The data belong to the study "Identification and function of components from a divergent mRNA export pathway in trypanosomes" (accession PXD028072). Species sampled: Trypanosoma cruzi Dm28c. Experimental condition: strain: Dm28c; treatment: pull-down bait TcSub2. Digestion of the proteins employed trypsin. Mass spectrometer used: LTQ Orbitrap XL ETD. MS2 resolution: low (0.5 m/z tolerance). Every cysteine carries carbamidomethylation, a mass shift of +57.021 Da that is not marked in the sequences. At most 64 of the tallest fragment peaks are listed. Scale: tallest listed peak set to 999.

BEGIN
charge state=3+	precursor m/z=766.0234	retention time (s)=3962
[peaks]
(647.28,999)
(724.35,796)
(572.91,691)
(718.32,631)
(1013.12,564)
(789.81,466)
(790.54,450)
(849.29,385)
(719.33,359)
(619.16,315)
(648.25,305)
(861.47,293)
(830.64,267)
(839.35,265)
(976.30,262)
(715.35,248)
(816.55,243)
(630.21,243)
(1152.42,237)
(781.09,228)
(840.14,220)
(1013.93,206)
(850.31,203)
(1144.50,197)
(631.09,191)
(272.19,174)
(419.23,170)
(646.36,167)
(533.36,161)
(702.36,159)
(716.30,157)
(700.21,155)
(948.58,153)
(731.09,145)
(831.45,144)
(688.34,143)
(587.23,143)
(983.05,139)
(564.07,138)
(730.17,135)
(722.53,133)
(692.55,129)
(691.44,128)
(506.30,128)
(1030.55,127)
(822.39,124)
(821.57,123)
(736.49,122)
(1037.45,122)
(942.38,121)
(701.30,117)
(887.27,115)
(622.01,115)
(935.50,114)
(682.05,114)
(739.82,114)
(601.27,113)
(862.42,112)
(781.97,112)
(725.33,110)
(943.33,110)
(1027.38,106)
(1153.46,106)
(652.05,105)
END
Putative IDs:
1. AFDGDLVMSTDPADTLNNFPR - 99%
Theoretical neutral mass: 2295.0478 Da
Matched intensity: 54%
Precursor neutral mass: 2295.048 Da
Stretches of unproven order: A1-L6, S9-T10, P12-A13, T15-L16, P20-R21
Matched peaks: 272.19 = y2; 419.23 = y3; 533.36 = y4; 572.91 = y10²⁺; 619.16 = b6; 630.21 = y11²⁺ or y5-NH3; 647.28 = y5; 648.25 = y5 13C; 718.32 = b7 or b14²⁺; 724.35 = y13²⁺; 789.81 = y14²⁺; 839.35 = y15²⁺; 849.29 = b8; 850.31 = b8 13C; 861.47 = y7; 862.42 = y7 13C; 976.30 = y8; 1013.12 = b19²⁺; 1037.45 = b10; 1144.50 = y10; 1152.42 = b11; 1153.46 = b11 13C